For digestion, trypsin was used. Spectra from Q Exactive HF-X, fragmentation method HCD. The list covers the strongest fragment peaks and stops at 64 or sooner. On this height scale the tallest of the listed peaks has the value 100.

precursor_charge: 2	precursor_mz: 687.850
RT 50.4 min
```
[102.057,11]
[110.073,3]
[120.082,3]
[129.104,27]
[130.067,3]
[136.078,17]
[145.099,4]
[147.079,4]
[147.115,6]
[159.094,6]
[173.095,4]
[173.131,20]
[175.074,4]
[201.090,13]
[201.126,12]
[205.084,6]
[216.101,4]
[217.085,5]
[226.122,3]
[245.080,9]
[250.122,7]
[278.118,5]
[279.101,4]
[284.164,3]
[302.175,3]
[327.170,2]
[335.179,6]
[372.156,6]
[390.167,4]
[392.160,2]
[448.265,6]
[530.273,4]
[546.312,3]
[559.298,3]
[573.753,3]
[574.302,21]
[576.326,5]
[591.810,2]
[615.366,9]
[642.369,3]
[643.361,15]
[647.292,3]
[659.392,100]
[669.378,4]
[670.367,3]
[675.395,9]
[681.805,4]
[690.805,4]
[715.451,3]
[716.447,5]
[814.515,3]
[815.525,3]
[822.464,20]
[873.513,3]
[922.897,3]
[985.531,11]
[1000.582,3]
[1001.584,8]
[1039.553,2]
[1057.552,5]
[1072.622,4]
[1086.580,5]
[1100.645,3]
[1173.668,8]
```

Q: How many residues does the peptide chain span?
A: Its length is 12 residues.

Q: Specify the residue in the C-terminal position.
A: Lysine [K].

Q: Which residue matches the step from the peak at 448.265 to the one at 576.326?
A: The gap comes to 128.061. The residue that fits is glutamine (Q), residue mass 128.059.

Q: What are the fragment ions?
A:
y1 +K: 147.115
y3 +GM: 335.179
y4 +L: 448.265
y5 +Q: 576.326
y6 +V: 675.395
y7 +F: 822.464
y8 +Y: 985.531
y9 +T: 1086.580
b2 +SS: 175.074
b4 +NT: 390.167
y1-H2O: 129.104
y5-NH3: 559.298
y10-H2O++: 591.810
b4-H2O: 372.156
a2: 147.079
Imm-F: 120.082
Imm-Y: 136.078

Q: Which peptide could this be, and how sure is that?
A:
#1 SSNTYFVQLGMK	very strong